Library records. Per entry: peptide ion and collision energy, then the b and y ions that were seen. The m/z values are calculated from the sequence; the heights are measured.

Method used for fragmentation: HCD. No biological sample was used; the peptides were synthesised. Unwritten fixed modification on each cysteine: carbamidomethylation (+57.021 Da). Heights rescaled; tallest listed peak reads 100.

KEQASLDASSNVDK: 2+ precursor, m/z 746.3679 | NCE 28
147.113 40.0 (y1)
258.145 23.0 (b2)
262.140 81.9 (y2)
361.208 22.6 (y3)
386.203 24.5 (b3)
422.214 6.6 (b8++)
457.241 27.1 (b4)
475.251 14.0 (y4)
509.246 2.2 (b10++)
544.273 19.1 (b5)
562.283 27.1 (y5)
566.267 3.0 (b11++)
615.802 10.6 (b12++)
617.799 6.8 (y12++)
649.315 42.7 (y6)
657.357 27.0 (b6)
673.315 2.4 (b13++)
682.320 6.0 (y13++)
720.352 80.0 (y7)
772.384 56.9 (b7)
835.379 80.5 (y8)
843.421 23.9 (b8)
930.453 20.0 (b9)
948.463 47.9 (y9)
1017.485 15.1 (b10)
1035.495 100.0 (y10)
1106.532 80.6 (y11)
1131.528 34.9 (b11)
1230.596 33.3 (b12)
1234.591 69.1 (y12)
1345.623 50.3 (b13)
1363.634 73.0 (y13)

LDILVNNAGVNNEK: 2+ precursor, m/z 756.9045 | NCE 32
147.113 5.2 (y1)
229.118 37.2 (b2)
276.155 4.2 (y2)
342.202 100.0 (b3)
390.198 12.2 (y3)
455.286 21.5 (b4)
480.231 1.0 (y9++)
504.241 34.6 (y4)
554.355 4.7 (b5)
586.307 2.5 (y11++)
603.310 8.2 (y5)
660.331 38.2 (y6)
668.398 1.6 (b6)
731.368 29.2 (y7)
782.441 1.0 (b7)
845.411 23.9 (y8)
853.478 1.2 (b8)
959.454 80.1 (y9)
1058.522 57.6 (y10)
1171.607 20.9 (y11)
1284.691 2.5 (y12)

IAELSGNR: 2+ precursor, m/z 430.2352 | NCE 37
175.119 27.6 (y1)
185.128 68.8 (b2)
217.111 2.9 (y4++)
289.162 4.4 (y2)
314.171 22.0 (b3)
346.183 23.8 (y3)
433.215 83.1 (y4)
546.299 78.3 (y5)
675.342 93.6 (y6)
685.352 1.2 (b7)
746.379 100.0 (y7)

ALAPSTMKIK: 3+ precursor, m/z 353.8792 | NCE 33
147.113 34.1 (y1)
185.128 44.7 (b2)
260.197 12.9 (y2)
354.210 5.9 (y6++)
388.292 15.6 (y3)
402.736 41.5 (y7++)
519.332 13.5 (y4)
620.380 29.5 (y5)
707.412 100.0 (y6)
804.465 15.9 (y7)

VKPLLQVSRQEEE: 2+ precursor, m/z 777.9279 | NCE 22
148.060 1.8 (y1)
228.171 29.5 (b2)
277.103 1.7 (y2)
406.146 1.4 (y3)
438.307 1.6 (b4)
551.392 4.5 (b5)
575.359 1.9 (b10++)
639.880 14.0 (b11++)
664.346 100.0 (y11++)
679.450 3.6 (b6)
690.305 2.9 (y5)
704.401 31.6 (b12++)
728.394 10.9 (y12++)
865.551 1.8 (b8)
876.406 7.1 (y7)
1004.464 11.7 (y8)
1021.652 3.4 (b9)
1117.548 6.6 (y9)
1149.710 1.5 (b10)
1230.632 1.5 (y10)
1278.753 2.2 (b11)
1327.685 45.9 (y11)

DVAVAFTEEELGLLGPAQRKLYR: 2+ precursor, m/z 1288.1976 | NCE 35
175.119 42.2 (y1)
215.103 48.2 (b2)
286.140 100.0 (b3)
338.182 6.6 (y2)
385.208 33.5 (b4)
451.266 8.6 (y3)
456.245 19.1 (b5)
579.361 11.3 (y4)
603.314 6.3 (b6)
686.415 6.8 (y12++)
704.361 2.7 (b7)
735.462 3.1 (y5)
742.957 13.3 (y13++)
871.999 7.6 (y15++)
1088.632 4.8 (y9)

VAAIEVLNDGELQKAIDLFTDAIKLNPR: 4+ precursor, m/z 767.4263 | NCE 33
171.113 86.9 (b2)
175.119 8.0 (y1)
242.150 100.0 (b3)
272.172 8.7 (y2)
355.234 16.4 (b4)
386.215 14.3 (y3)
406.261 10.7 (y7++)
463.775 7.5 (y8++)
484.277 25.1 (b5)
499.299 27.7 (y4)
514.298 12.8 (y9++)
587.833 13.5 (y10++)
627.394 34.7 (y5)
644.375 15.2 (y11++)
701.888 21.1 (y12++)
714.735 33.6 (y19+++)
740.478 22.5 (y6)
758.430 21.2 (y13++)
791.092 54.8 (y21+++)
793.949 17.2 (y14++)
811.515 17.2 (y7)
828.787 84.8 (y22+++)
857.996 12.8 (y15++)
861.810 67.9 (y23+++)
904.824 95.2 (y24+++)
922.025 19.7 (y16++)
926.542 22.4 (y8)
942.518 31.7 (y25+++)
966.197 16.8 (y26+++)
978.568 17.6 (y17++)
1027.589 35.5 (y9)
1071.599 22.5 (y19++)
1129.113 10.2 (y20++)
1186.134 28.5 (y21++)
1242.677 18.1 (y22++)

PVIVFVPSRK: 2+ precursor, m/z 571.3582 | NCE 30
147.113 7.8 (y1)
197.128 98.1 (b2)
310.213 72.9 (b3)
367.221 2.8 (y6++)
409.281 26.1 (b4)
416.756 2.4 (y7++)
473.298 19.3 (y8++)
487.299 51.0 (y4)
522.832 6.2 (y9++)
556.349 15.5 (b5)
586.367 32.3 (y5)
655.418 5.7 (b6)
733.436 100.0 (y6)
832.504 81.0 (y7)
945.588 78.2 (y8)
1044.656 9.1 (y9)

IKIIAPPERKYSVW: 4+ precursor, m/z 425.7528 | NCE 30
205.097 31.8 (y1)
242.186 14.2 (b2)
304.166 4.3 (y2)
355.270 13.4 (b3)
387.873 8.2 (y9+++)
419.732 1.2 (y6++)
468.354 6.9 (b4)
484.253 1.1 (y7++)
529.640 1.8 (y13+++)
532.780 68.2 (y8++)
539.392 12.3 (b5)
581.306 100.0 (y9++)
616.825 11.7 (y10++)
673.367 2.6 (y11++)
838.457 1.9 (y6)
967.500 2.1 (y7)
1064.552 13.8 (y8)

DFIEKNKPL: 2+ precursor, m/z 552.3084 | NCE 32
229.155 100.0 (y2)
263.103 71.7 (b2)
300.197 2.0 (y5++)
357.250 12.4 (y3)
364.719 5.9 (y6++)
376.187 19.0 (b3)
421.261 35.3 (y7++)
471.293 9.9 (y4)
486.761 7.6 (b8++)
494.795 19.1 (y8++)
505.229 9.2 (b4)
599.388 25.3 (y5)
633.324 2.9 (b5)
728.430 51.1 (y6)
747.367 10.2 (b6)
841.514 26.6 (y7)
875.462 13.0 (b7)

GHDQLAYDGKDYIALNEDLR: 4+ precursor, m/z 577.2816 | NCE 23
175.119 2.7 (y1)
195.088 1.2 (b2)
276.132 1.2 (b5++)
288.203 16.7 (y2)
310.115 0.7 (b3)
311.651 6.9 (b6++)
323.661 9.5 (y5++)
380.203 16.0 (y6++)
393.182 4.1 (b7++)
403.230 15.4 (y3)
415.722 6.0 (y7++)
438.173 6.4 (b4)
472.264 1.2 (y8++)
492.897 0.9 (b13+++)
516.576 3.6 (b14+++)
532.273 27.1 (y4)
551.257 18.1 (b5)
600.768 6.8 (b11++)
622.294 30.2 (b6)
635.299 2.9 (b17+++)
646.315 89.9 (y5)
682.299 59.4 (b12++)
738.841 51.5 (b13++)
759.400 22.0 (y6)
761.381 15.1 (y13++)
774.360 100.0 (b14++)
785.358 15.7 (b7)
830.437 15.0 (y7)
830.902 16.0 (b15++)
842.912 16.5 (y14++)
878.431 1.4 (y15++)
887.923 2.7 (b16++)
900.385 4.4 (b8)
943.521 1.2 (y8)
957.406 1.0 (b9)

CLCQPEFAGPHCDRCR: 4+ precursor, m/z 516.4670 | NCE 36
175.119 30.4 (y1)
246.129 72.5 (y3++)
274.122 28.5 (b2)
334.145 5.7 (y7+++)
335.150 5.5 (y2)
434.153 31.6 (b3)
452.187 18.4 (y6++)
491.251 19.5 (y3)
500.714 18.5 (y7++)
501.219 12.9 (y12+++)
529.224 69.6 (y8++)
562.211 30.7 (b4)
564.743 85.3 (y9++)
638.277 100.0 (y10++)
702.798 19.1 (y11++)
751.325 41.4 (y12++)

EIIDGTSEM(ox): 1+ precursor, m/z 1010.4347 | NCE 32
166.053 100.0 (y1)
243.134 62.6 (b2)
295.096 42.6 (y2)
356.218 12.0 (b3)
382.128 64.6 (y3)
483.176 21.4 (y4)
528.266 9.2 (b5)
540.197 13.0 (y5)
655.224 15.3 (y6)
768.308 20.0 (y7)

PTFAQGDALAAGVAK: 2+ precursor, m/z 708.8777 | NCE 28
147.113 25.4 (y1)
199.108 49.1 (b2)
218.150 28.6 (y2)
346.176 32.1 (b3)
374.240 14.4 (y4)
417.213 43.3 (b4)
445.277 19.3 (y5)
516.314 25.8 (y6)
545.272 33.7 (b5)
609.828 10.4 (y13++)
629.398 7.8 (y7)
717.320 8.8 (b7)
815.462 17.1 (y9)
872.484 100.0 (y10)
1000.542 59.6 (y11)
1071.579 47.0 (y12)
1100.537 9.6 (b12)
1218.648 38.0 (y13)
1319.695 15.3 (y14)